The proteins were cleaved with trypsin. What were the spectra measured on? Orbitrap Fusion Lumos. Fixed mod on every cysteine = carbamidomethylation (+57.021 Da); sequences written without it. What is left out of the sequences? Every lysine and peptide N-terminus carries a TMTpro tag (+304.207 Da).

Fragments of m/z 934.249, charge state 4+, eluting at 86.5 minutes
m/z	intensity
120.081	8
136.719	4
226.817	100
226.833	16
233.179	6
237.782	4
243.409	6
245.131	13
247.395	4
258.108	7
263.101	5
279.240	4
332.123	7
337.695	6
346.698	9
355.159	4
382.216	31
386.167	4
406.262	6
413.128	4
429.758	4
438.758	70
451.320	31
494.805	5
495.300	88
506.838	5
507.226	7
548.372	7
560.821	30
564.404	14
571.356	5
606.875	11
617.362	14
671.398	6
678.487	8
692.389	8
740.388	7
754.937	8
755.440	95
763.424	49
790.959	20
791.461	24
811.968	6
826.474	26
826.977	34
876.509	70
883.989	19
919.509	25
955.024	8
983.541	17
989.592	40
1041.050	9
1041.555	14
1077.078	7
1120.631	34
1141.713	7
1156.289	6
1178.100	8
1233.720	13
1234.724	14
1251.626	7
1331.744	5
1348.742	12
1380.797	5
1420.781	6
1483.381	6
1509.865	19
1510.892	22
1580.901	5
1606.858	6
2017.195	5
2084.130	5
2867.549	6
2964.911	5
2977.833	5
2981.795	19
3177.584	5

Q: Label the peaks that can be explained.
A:
y(1)	451.320
y(3)(2+)	506.838
y(4)	1141.713
y(4)(2+)	571.356
y(5)(2+)	606.875
y(6)(2+)	671.398
y(8)	1509.865
y(8)(2+)	755.440
y(9)	1580.901
y(9)(2+)	790.959
y(10)(2+)	826.474
y(11)(2+)	883.989
y(12)(2+)	919.509
y(13)(2+)	955.024
y(14)(2+)	983.541
y(15)(2+)	1041.050
b(1)	406.262
b(4)	692.389
b(5)	763.424
b(6)	876.509
b(7)	989.592
b(8)	1120.631
b(9)	1233.720
b(10)	1380.797
b(3)-H2O	617.362
internal IM	245.131
internal AAD	258.108
internal FD	263.101
internal DAAP	355.159
internal MIFD	507.226
Imm-F	120.081
y(9)(2+) M+1	791.461
y(10)(2+) M+1	826.977
y(15)(2+) M+1	1041.555
b(9) M+1	1234.724

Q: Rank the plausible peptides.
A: TQTGALIMIFDSADGAADAAPAQ(deam)AEEKK, 98%

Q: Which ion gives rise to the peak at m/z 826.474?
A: The ion observed at m/z 826.474 is y(10)(2+). It represents the last 10 residues (AAPAQAEEKK), charge 2+.

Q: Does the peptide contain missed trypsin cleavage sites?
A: Uncut after K27; total 1.

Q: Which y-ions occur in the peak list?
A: y1, y3, y4, y5, y6, y8, y9, y10, y11, y12, y13, y14 and y15.

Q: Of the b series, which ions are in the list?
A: b1, b4, b5, b6, b7, b8, b9 and b10.